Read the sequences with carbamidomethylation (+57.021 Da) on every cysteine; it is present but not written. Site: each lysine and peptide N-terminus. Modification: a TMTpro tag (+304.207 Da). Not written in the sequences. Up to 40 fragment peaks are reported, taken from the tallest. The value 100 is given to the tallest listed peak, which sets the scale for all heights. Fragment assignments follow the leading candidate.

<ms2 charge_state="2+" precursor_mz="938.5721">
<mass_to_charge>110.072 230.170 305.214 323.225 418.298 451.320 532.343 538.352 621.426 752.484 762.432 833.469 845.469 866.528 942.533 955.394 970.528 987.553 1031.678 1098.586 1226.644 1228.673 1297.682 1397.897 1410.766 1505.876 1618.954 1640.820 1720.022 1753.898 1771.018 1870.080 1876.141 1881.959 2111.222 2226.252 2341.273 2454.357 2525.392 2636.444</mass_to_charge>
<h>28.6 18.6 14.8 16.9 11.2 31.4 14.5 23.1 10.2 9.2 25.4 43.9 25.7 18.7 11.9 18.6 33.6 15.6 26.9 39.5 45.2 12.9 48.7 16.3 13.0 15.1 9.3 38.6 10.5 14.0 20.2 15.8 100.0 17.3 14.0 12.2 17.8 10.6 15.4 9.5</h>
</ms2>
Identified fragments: 1876.141 (prec); 451.320 (y1); 1031.678 (y7); 845.469 (b5); 305.214 (tag ion); 532.343 (b2); 418.298 (b1); 621.426 (y3)
Putative peptide: LNPTDPSLIGLK
Conf.: 90%
Alternatives: nothing close
Chemical formula: C73[13C]14H148N16[15N]4O24
Calculated monoisotopic mass: 1875.1326 Da
Precursor error: -1.6 ppm
Matched intensity: 26%
From protein: Probable ATP-dependent RNA helicase DDX20 (DDX20, A0A9F2R6F8)
Residues: 283-294
Taxon: Python bivittatus
Measured neutral mass: 1875.130 Da
Residues whose order the peaks leave open: P3-D5, P6-I9, G10-L11

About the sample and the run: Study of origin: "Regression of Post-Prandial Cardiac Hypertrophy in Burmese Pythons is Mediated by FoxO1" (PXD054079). Species sampled: Python bivittatus. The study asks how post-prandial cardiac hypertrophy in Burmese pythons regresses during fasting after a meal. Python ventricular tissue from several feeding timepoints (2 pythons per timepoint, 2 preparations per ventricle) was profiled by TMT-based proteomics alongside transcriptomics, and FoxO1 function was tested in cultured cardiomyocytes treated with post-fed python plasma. Conditions of this sample: material: heart ventricle tissue; mixed: pooled feeding timepoints (TMT multiplex). Protein cleavage by trypsin. Instrument: Q Exactive HF-X. Note that fragments of known charge are reported as if singly charged.